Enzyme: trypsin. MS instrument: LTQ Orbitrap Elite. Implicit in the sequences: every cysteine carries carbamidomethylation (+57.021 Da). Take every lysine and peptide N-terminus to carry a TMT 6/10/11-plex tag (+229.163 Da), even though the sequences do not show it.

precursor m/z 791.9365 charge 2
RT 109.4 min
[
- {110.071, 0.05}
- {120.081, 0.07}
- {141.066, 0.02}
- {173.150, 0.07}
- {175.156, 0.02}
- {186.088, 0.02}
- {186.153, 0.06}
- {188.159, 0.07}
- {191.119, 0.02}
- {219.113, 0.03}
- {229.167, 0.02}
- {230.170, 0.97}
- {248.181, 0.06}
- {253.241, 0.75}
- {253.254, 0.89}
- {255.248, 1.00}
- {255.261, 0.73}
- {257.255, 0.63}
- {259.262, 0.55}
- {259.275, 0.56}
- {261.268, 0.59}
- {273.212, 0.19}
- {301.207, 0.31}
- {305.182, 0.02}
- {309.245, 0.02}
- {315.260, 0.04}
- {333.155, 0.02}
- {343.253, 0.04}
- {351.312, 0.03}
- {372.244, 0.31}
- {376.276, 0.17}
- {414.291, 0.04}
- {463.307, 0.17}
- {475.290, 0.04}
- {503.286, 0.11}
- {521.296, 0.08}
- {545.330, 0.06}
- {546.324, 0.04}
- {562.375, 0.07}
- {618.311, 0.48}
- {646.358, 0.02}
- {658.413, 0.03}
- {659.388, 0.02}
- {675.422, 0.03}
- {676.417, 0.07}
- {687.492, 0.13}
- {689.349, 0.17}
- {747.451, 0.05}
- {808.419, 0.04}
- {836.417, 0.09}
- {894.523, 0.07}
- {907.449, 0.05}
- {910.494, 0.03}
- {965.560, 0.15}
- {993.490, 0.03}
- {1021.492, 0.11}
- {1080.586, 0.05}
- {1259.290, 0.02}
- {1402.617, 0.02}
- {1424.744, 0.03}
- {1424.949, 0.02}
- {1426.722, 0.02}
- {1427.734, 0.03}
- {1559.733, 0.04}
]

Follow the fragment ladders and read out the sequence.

For the precursor at m/z 791.9365 in charge state 2+, the neutral mass is 1581.858 Da.

From a start of water plus a proton (19.018), the y ions read from the C-terminal end:
y1 376.276: +357.258 = K(+229.16)
y2 463.307: +87.031 = S
y3 562.375: +99.068 = V
y4 676.417: +114.042 = N
y5 747.451: +71.034 = A
y6 894.523: +147.072 = F
y7 965.560: +71.037 = A
y8 1080.586: +115.026 = maybe D
Delta mass, final y ion to intact peptide (MH+): 502.28 = a gap (could be C(+57.02) + L/I, or S + W, after taking off the terminal +229.16, in either order)

The b ladder begins at 1.007 (a proton) and is read from the N-terminus:
b1 301.207: +300.200 = A with the terminal +229.16
b2 372.244: +71.037 = A
b3 503.286: +131.042 = M
b4 618.311: +115.025 = maybe D
b5 689.349: +71.038 = A
b6 836.417: +147.068 = F
b7 907.449: +71.032 = A
b8 1021.492: +114.043 = N
From the last b ion up to MH+ less water: 543.36 = a gap (residues unknown)

From these steps alone: AAM[115.025]AFANVSK.

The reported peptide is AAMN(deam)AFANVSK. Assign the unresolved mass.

N(deam) weighs 115.027, for the gap of 115.025.
Its calculated mass is 1581.859 Da, and the precursor gives 1581.858.

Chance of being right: 99%
What each peak is: intact tag (230.170), b4 (618.311), b1 (301.207), b2 (372.244), a1 (273.212), y1 (376.276), y2 (463.307), b5 (689.349), y7 (965.560), b3 (503.286), b8 (1021.492), b6 (836.417), y4 (676.417), y3 (562.375), y6 (894.523), imm. F (120.081), y8 (1080.586), y5 (747.451), b7 (907.449), a3 (475.290), a6 (808.419), y4-H2O (658.413), int FAN (333.155), y4-NH3 (659.388)